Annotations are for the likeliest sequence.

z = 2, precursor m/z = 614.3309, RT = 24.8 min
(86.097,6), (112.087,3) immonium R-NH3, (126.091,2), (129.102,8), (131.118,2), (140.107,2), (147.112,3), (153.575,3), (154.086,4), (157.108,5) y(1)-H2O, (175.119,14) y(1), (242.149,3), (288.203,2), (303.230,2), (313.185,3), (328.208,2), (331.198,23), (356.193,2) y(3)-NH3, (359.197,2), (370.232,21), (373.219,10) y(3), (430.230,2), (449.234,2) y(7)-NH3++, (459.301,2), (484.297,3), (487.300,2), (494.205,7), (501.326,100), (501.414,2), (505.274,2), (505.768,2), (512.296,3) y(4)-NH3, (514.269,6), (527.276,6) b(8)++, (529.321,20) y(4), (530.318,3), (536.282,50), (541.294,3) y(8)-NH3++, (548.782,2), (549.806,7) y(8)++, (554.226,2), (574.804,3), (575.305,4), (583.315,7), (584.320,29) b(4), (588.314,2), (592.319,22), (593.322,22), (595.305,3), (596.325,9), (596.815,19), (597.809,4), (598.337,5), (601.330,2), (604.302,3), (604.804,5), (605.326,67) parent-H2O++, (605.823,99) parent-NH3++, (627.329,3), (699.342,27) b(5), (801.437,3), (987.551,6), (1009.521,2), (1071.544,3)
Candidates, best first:
1. EK[Propionyl]NRDRPTR, 90%
Calculated monoisotopic mass: 1226.6480 Da
Share of listed intensity explained: 42%
Source protein: Spliceosome-associated protein CWC15 homolog (CWC15, Q9P013)
Position in protein: 73-81
Order not shown by the fragments: K2-R4, P7-T8

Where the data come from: Sampled organism(s): Homo sapiens. Recorded for this sample: strain: U2OS; material: cells (histone gel bands from total extract). Proteolysis was carried out with trypsin. Instrument = Q Exactive HF; fragmentation = HCD.